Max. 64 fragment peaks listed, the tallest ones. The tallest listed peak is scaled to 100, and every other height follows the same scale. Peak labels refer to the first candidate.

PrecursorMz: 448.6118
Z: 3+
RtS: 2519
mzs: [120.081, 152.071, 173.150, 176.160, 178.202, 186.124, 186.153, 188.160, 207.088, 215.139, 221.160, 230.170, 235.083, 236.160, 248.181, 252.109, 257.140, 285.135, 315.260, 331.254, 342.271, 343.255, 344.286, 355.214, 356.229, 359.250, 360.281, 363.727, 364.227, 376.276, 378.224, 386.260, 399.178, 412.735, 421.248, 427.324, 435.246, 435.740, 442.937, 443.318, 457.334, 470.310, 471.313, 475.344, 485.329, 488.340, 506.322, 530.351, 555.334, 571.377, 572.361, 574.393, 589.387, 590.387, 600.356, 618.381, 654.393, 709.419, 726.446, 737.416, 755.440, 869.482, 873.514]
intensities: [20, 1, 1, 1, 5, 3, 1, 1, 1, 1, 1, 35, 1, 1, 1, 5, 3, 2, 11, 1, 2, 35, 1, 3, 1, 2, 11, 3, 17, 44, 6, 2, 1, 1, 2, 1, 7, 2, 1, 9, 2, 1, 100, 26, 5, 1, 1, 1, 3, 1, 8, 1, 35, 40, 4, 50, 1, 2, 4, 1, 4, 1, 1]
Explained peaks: {"376.276": "y1+", "475.344": "y2+", "589.387": "y3+", "726.446": "y4+", "363.727": "y4++", "873.514": "y5+", "343.255": "b1+", "471.313": "b2+", "618.381": "b3+", "755.440": "b4+", "378.224": "b4++", "869.482": "b5+", "435.246": "b5++", "359.250": "y1-NH3+", "457.334": "y2-H2O+", "571.377": "y3-H2O+", "572.361": "y3-NH3+", "709.419": "y4-NH3+", "355.214": "y4-NH3++", "315.260": "a1+", "443.318": "a2+", "590.387": "a3+", "442.937": "prec-NH3+++", "252.109": "internal HN", "257.140": "internal FH-CO", "285.135": "internal FH", "399.178": "internal FHN", "120.081": "immonium F", "230.170": "intact tag"}
Top hit: [+229.1629]-IQFHNVK[+229.1629] - 0.98
Formula: C57[13C]8H104N14[15N]2O14
Precursor error: +0.6 ppm
Share of listed intensity explained: 85%
Cleavages seen: 6 of 6
Observed mass: 1342.814 Da
Residues the ladder does not order: none

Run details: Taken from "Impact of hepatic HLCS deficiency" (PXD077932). The sample analysed here came from Mus musculus. Conditions of this sample: run type: fraction series; material: liver; genotype: Hlcs floxed; time: 24 h fasted; tmt mix: eGFP-injected control and iCre-injected Hlcs liver knockout; fraction: 12. The protein sample was treated with trypsin for digestion. The mass spectrometer used was Orbitrap Fusion Lumos, with HCD as the fragmentation method.